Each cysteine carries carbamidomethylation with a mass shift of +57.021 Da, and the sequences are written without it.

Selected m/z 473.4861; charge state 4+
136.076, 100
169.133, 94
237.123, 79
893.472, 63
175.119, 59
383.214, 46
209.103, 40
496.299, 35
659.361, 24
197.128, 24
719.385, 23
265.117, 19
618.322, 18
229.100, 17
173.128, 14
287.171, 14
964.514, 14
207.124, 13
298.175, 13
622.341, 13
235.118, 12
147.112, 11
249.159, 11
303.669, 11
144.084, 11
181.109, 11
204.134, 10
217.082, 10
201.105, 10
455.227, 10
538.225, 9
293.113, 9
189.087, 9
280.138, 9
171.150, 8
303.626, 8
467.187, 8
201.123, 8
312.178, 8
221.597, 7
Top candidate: PVTYEEAHAPHYIAHR, 0.99
Modified residues: none; Elemental formula: C86H123N25O24; Calculated monoisotopic mass: 1889.9173 Da; Precursor error: -1.0 ppm; Intensity explained: 77%; From protein: Small ribosomal subunit protein uS3m (MRPS24, Q96EL2); Location: 50-65; Observed mass: 1889.915 Da; Residues whose order the peaks leave open: P1-V2, Y4-H8, P10-H11
Ion assignments: 175.119 y1 +R; 312.178 y2 +H; 383.214 y3 +A; 496.299 y4 +I; 659.361 y5 +Y; 893.472 y7 +PH; 964.514 y8 +A; 197.128 b2 +PV; 298.175 b3 +T; 169.133 a2; 173.128 internal VT-CO; 181.109 internal AH-CO; 201.123 internal VT; 207.124 internal PH-CO; 209.103 internal AH; 235.118 internal PH; 237.123 internal TY-CO; 265.117 internal TY; 280.138 internal AHA; 293.113 internal YE; 467.187 internal EEAH; 136.076 Imm-Y

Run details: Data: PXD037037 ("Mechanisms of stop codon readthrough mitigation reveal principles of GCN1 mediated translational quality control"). The study's record names Caenorhabditis elegans and Homo sapiens. The protease used was trypsin. Instrument and fragmentation method: Q Exactive HF, HCD.